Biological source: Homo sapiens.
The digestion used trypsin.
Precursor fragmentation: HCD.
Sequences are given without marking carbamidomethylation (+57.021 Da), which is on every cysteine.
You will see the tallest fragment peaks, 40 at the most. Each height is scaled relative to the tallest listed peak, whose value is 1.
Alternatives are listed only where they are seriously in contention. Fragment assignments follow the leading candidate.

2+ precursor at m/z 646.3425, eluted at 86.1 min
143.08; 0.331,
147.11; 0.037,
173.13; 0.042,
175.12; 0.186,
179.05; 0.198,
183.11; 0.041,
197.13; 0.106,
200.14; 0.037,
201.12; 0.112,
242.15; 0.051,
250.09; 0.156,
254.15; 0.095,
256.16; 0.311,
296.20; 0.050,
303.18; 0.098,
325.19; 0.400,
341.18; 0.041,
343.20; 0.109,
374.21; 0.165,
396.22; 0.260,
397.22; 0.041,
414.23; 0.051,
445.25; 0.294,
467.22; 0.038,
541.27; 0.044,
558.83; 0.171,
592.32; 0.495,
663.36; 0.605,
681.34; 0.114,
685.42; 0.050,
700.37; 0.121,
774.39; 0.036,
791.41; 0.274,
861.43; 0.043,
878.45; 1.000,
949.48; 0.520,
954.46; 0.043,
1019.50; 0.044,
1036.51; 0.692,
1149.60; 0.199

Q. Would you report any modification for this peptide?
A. Yes, the following: carbamylation on the N-terminus.

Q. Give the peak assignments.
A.
878.45: y8
1036.51: y10
663.36: y6
949.48: y9
592.32: y5
325.19: b3-H2O
143.08: b1
256.16: b2
445.25: y4
791.41: y7
396.22: b4-H2O
1149.60: y11
175.12: y1
374.21: y3
700.37: b7
201.12: int(LS)
343.20: b3
303.18: y2
414.23: b4
1019.50: y10-NH3
173.13: int(LS-CO)
183.11: int(LS-H2O)
774.39: y7-NH3

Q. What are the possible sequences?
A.
- (carb)-VLSASQAFAAQR 0.99

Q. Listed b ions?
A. b1, b2, b3, b4 and b7.